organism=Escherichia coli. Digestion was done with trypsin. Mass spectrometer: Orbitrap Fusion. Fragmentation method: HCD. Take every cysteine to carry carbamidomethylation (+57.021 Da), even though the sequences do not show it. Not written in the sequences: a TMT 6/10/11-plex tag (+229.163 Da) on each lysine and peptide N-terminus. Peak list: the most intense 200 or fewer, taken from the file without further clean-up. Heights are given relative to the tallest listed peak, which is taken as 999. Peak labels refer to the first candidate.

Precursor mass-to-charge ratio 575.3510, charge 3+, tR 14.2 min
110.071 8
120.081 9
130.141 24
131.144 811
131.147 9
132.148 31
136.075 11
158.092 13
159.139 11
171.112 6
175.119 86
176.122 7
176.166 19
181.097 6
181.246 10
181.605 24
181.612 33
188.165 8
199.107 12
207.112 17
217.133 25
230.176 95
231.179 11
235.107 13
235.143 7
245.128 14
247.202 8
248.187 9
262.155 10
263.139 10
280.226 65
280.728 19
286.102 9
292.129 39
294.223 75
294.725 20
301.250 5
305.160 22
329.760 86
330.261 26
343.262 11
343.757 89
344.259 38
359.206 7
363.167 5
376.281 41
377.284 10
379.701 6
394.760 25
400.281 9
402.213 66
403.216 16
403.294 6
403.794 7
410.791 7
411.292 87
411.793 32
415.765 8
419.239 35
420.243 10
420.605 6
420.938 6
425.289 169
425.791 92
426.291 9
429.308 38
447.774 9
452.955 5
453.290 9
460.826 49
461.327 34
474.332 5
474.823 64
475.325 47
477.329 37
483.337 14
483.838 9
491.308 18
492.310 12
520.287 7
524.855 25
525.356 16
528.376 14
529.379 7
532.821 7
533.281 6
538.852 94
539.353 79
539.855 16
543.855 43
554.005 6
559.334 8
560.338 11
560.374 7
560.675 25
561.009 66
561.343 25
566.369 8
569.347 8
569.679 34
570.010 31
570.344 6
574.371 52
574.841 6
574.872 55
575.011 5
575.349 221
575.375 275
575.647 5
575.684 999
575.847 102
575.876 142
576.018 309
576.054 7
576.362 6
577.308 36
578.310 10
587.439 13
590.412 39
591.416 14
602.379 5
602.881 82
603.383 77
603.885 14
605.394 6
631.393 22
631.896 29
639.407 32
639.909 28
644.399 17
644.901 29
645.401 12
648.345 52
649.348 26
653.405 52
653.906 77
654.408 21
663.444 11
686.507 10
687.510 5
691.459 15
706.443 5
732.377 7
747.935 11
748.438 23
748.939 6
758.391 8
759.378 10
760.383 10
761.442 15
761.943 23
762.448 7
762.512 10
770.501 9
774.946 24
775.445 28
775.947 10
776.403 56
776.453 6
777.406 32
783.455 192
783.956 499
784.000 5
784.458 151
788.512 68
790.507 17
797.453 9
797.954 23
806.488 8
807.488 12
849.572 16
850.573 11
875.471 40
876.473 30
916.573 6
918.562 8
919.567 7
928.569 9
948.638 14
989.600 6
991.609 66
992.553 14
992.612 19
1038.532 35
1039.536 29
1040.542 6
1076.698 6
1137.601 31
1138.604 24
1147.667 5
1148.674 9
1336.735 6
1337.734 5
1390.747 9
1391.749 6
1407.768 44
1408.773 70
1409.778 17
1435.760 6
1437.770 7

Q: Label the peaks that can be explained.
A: 175.12 -> y1, 419.24 -> y3, 520.29 -> y4, 577.31 -> y5, 648.35 -> y6, 776.40 -> y7, 875.47 -> y8, 1038.53 -> y9, 1137.60 -> y10, 587.44 -> b1, 294.22 -> b1++, 686.51 -> b2, 343.76 -> b2++, 849.57 -> b3, 425.29 -> b3++, 948.64 -> b4, 474.82 -> b4++, 1076.70 -> b5, 538.85 -> b5++, 602.88 -> b7++, 653.41 -> b8++, 158.09 -> y1-NH3, 305.16 -> y2-NH3, 402.21 -> y3-NH3, 758.39 -> y7-H2O, 759.38 -> y7-NH3, 379.70 -> y7-H2O++, 644.40 -> b8-H2O++, 644.90 -> b8-NH3++, 569.35 -> parent-H2O+++, 569.68 -> parent-NH3+++, 575.35 -> parent+++, 120.08 -> imm. F, 136.08 -> imm. Y, 130.14 -> reporter, 131.14 -> reporter, 131.15 -> reporter, 132.15 -> reporter 13C, 176.12 -> y1 13C, 294.73 -> b1++ 13C, 344.26 -> b2++ 13C, 403.22 -> y3-NH3 13C, 420.24 -> y3 13C, 425.79 -> b3++ 13C, 426.29 -> b3++ 13C2, 475.33 -> b4++ 13C, 539.35 -> b5++ 13C, 539.86 -> b5++ 13C2, 570.01 -> parent-NH3+++ 13C, 570.34 -> parent-NH3+++ 13C2, 578.31 -> y5 13C, 603.38 -> b7++ 13C, 603.89 -> b7++ 13C2, 645.40 -> b8-NH3++ 13C, 649.35 -> y6 13C, 653.91 -> b8++ 13C, 654.41 -> b8++ 13C2, 687.51 -> b2 13C, 777.41 -> y7 13C, 850.57 -> b3 13C, 876.47 -> y8 13C, 1039.54 -> y9 13C, 1040.54 -> y9 13C2, 1138.60 -> y10 13C

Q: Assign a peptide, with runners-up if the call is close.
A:
- KVYVQAGTPFR: 0.99

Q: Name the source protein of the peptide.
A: Multidrug resistance protein MdtF (mdtF, Q8X3J5), residues 768 to 778.

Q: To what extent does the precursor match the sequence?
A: Compared with the calculated m/z (575.3468), the error amounts to +7.2 ppm.